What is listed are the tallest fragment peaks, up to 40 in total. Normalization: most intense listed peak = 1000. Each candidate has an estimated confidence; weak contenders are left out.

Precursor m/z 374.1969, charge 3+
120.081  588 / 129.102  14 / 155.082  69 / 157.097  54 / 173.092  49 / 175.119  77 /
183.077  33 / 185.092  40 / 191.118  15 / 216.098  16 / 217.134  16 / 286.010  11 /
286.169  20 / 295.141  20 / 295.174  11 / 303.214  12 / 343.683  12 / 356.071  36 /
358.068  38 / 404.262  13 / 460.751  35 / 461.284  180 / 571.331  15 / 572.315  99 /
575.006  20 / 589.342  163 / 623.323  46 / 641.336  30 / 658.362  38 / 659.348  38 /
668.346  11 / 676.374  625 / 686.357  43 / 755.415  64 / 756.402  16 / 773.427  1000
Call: EAFPSQGTKR
Confidence: 0.99
Mods: none
Molecular formula: C48H77N15O16
Precursor error: +1.4 ppm
Protein: Vacuolar protein sorting-associated protein 53 homolog (VPS53, Q5VIR6)
Protein positions: 221-230
Order not shown by the fragments: E1-A2
Fragment assignments:
120.081  588 imm(F) / 129.102  14 unassigned / 155.082  69 unassigned / 157.097  54 internal PS-CO / 173.092  49 a2 / 175.119  77 y1 /
183.077  33 b2-H2O / 185.092  40 internal PS / 191.118  15 unassigned / 216.098  16 internal SQ / 217.134  16 unassigned / 286.010  11 unassigned /
286.169  20 y5-H2O²⁺ / 295.141  20 unassigned / 295.174  11 y5²⁺ / 303.214  12 y2 / 343.683  12 unassigned / 356.071  36 unassigned /
358.068  38 unassigned / 404.262  13 y3 / 460.751  35 y8²⁺ / 461.284  180 y4 / 571.331  15 y5-H2O / 572.315  99 y5-NH3 /
575.006  20 unassigned / 589.342  163 y5 / 623.323  46 unassigned / 641.336  30 unassigned / 658.362  38 y6-H2O / 659.348  38 y6-NH3 /
668.346  11 unassigned / 676.374  625 y6 / 686.357  43 unassigned / 755.415  64 y7-H2O / 756.402  16 y7-NH3 / 773.427  1000 y7

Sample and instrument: The sample comes from Homo sapiens. Recorded for this sample: material: primary tumor tissue (colon); clinical group: colorectal adenocarcinoma; extract: HLA class I peptides (W6/32 immunoprecipitation). Digestion enzyme: none used. MS/MS acquired on Orbitrap Ascend.